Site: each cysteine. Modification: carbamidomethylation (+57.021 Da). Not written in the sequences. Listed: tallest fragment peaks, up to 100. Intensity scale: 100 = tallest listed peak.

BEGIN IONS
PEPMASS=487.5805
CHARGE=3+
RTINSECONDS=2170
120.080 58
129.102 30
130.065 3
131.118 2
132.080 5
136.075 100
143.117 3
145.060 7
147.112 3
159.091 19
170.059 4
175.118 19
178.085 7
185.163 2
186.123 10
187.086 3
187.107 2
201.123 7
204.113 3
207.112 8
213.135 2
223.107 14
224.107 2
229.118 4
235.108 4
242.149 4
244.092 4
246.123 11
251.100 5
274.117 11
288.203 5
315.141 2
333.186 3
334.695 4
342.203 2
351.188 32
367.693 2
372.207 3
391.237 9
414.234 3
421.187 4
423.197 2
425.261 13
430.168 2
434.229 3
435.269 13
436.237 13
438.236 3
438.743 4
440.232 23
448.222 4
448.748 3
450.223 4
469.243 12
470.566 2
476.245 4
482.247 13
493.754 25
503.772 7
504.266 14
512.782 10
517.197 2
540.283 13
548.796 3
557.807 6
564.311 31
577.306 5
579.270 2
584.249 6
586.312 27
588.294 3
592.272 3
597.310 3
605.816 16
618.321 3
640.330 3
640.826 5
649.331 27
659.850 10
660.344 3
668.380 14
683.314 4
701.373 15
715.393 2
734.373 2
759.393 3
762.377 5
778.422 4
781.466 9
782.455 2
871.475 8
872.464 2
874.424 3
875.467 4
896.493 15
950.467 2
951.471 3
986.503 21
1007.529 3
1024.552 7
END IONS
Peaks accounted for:
175.118: y1
288.203: y2
425.261: y3
213.135: y3++
540.283: y4
668.380: y5
334.695: y5++
781.466: y6
391.237: y6++
896.493: y7
448.748: y7++
1024.552: y8
512.782: y8++
605.816: y9++
649.331: y10++
251.100: b2
440.232: y7-NH3++
1007.529: y8-NH3
503.772: y8-H2O++
504.266: y8-NH3++
597.310: y9-NH3++
640.330: y10-H2O++
640.826: y10-NH3++
223.107: a2
201.123: internal-DI-CO
229.118: internal-DI
244.092: internal-QD
246.123: internal-SW-CO
274.117: internal-SW
430.168: internal-WQD
136.075: Y immonium
159.091: W immonium
Proposed sequence: YSWQDIKDHIR
ID confidence: confident, 99%
Competing matches: none
PTMs: none
Calculated mass: 1459.7208 Da
Share of listed intensity explained: 45%
Bonds covered: 10 of 10
Protein's organism: Caenorhabditis elegans

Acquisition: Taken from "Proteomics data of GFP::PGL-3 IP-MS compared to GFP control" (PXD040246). organism=Caenorhabditis elegans. The sample: material: embryos; treatment: heat stress (26 °C); extract: GFP-Trap immunoprecipitation. enzyme=trypsin. Acquisition details: instrument Orbitrap Exploris 480, fragmentation HCD.